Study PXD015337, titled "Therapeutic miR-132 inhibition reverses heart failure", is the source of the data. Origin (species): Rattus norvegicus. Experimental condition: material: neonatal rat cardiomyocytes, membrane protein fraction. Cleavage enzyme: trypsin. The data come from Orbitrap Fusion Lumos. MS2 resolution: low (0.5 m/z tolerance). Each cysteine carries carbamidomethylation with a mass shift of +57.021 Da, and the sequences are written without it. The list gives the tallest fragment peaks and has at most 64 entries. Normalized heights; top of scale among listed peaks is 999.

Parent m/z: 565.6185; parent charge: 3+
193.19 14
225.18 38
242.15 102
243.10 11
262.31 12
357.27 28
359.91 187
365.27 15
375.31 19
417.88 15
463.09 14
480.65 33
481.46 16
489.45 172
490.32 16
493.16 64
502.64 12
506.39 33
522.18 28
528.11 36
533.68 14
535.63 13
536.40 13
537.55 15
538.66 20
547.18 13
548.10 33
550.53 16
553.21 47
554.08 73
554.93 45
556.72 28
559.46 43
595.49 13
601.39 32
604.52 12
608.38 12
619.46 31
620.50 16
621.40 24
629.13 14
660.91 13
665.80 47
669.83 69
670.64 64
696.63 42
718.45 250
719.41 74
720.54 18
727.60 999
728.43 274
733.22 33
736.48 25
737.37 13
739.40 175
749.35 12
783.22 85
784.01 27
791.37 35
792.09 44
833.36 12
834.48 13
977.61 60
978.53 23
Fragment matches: b2-NH3 = 225.18, b2 = 242.15, y6(2+) = 359.91, b8(2+) = 489.45, y4 = 506.39, y10(2+) = 619.46, y11(2+) = 669.83, y6 = 718.45, y6 13C = 719.41, y12(2+) = 727.60, y13(2+) = 791.37, b8 = 977.61, b8 13C = 978.53
First choice: LQDTYKLDPDMISR, 99%
Elemental formula: C73H119N19O25S | Bond coverage: 6 of 13 | Stretches of unproven order: Y5-D8, P9-D10, M11-R14